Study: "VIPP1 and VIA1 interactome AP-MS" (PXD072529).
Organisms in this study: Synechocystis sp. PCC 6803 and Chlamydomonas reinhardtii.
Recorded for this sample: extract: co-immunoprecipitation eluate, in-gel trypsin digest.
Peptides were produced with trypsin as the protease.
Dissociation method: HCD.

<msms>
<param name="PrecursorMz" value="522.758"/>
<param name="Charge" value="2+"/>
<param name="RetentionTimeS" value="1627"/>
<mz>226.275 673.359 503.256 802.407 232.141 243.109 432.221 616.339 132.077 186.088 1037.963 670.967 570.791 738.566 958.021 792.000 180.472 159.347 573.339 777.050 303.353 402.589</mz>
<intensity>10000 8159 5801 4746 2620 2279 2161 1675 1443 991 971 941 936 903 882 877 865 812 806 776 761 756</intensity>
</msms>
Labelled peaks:
232.141 y2
432.221 y4
503.256 y5
616.339 y6
673.359 y7
802.407 y8
243.109 b3
186.088 int GQ
Shortlist:
- GGQEGLAAEGR [near certain, 99%]
Mods: none | Chemical formula: C41H69N15O17 | Calculated monoisotopic mass: 1043.4996 Da | Intensity explained: 57% | Bond coverage: 6 of 10 | Protein: Uncharacterized protein (CHLRE_16g695050v5, A0A2K3CS97) | Location: 259-269 | Measured neutral mass: 1043.501 Da | Residues the ladder does not order: G1-Q3, A8-E9, G10-R11